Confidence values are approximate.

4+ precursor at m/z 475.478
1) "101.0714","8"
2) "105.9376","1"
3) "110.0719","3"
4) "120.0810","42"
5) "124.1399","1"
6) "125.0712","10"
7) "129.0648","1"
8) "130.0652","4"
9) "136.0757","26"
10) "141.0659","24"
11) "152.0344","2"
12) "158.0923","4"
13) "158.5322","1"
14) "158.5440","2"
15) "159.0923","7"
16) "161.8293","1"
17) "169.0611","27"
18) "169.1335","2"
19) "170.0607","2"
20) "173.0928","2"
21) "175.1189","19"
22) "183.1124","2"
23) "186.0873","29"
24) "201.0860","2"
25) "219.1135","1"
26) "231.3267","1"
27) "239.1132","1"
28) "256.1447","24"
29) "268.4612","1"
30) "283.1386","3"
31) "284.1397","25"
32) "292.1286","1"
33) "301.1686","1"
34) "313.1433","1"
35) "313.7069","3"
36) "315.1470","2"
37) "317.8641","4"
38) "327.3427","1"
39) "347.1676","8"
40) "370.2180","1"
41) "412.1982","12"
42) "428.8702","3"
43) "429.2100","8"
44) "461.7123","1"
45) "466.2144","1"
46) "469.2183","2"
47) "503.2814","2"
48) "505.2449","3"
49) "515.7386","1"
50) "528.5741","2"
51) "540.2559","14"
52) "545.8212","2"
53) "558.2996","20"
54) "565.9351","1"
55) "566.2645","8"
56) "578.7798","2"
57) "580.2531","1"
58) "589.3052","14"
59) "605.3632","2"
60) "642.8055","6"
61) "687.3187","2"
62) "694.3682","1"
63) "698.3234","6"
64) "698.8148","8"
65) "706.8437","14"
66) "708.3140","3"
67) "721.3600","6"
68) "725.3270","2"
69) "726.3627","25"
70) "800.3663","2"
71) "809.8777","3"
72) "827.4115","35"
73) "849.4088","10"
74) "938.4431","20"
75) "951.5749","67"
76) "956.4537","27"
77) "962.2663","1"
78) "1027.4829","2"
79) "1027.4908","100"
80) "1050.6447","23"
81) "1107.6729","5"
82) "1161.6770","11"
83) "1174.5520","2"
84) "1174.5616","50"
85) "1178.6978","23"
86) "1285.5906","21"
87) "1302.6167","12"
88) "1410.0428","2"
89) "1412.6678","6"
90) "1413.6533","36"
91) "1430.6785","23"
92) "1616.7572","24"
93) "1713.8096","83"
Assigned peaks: y1 = 175.1189, y3 = 347.1676, y4^3 = 159.0923, y5 = 589.3052, y6 = 726.3627, y7 = 827.4115, y8 = 956.4537, y9 = 1027.4908, y10 = 1174.5616, y11 = 1302.6167, y12 = 1430.6785, y13 = 1616.7572, y14 = 1713.8096, y14^4 = 429.2100, b2 = 186.0873, b3 = 283.1386, b4 = 469.2183, y8-H2O = 938.4431, y9-H2O^2 = 505.2449, y10-H2O^2 = 578.7798, y11-NH3 = 1285.5906, y11-H2O^2 = 642.8055, y12-H2O = 1412.6678, y12-NH3 = 1413.6533, y12-H2O^2 = 706.8437, y13-NH3^2 = 800.3663, b2-NH3 = 169.0611, b5-NH3 = 580.2531, b6-NH3 = 708.3140, a2 = 158.0923, int AE-CO = 173.0928, int AE = 201.0860, int FA = 219.1135, int TH = 239.1132, int PW-CO = 256.1447, int PW = 284.1397, int WQ = 315.1470, int PWQ = 412.1982, int PWQQ = 540.2559, imm(Q) = 101.0714, imm(H) = 110.0719, imm(F) = 120.0810
Top hit: ANPWQQFAETHNKGDR
Confidence: 0.99
Modifications: none; Formula: C82H119N27O26; Calculated monoisotopic mass: 1897.8820 Da; Bonds covered: 13 of 15; From protein: Small ribosomal subunit protein bS1 (rpsA, P0AG69); Protein positions: 351-366; Taxon: Escherichia coli; Neutral mass: 1897.883 Da; Stretches of unproven order: A1-N2, G14-D15

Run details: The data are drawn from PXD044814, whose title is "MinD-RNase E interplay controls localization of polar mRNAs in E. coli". This sample is of Escherichia coli origin. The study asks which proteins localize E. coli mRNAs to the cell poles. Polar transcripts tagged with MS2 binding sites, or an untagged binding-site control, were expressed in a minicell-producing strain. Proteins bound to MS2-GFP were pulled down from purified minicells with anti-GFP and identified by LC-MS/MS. Sample conditions: strain: chi1488 (minicell-producing); material: minicells (cell poles); extract: anti-GFP pull-down of MS2-GFP-bound RNA, on-bead tryptic digest. The proteins had been digested by trypsin. Tandem mass spectra were obtained on Q Exactive Plus. Multiply charged fragments may be listed at their singly charged m/z, since the data were charge-deconvoluted.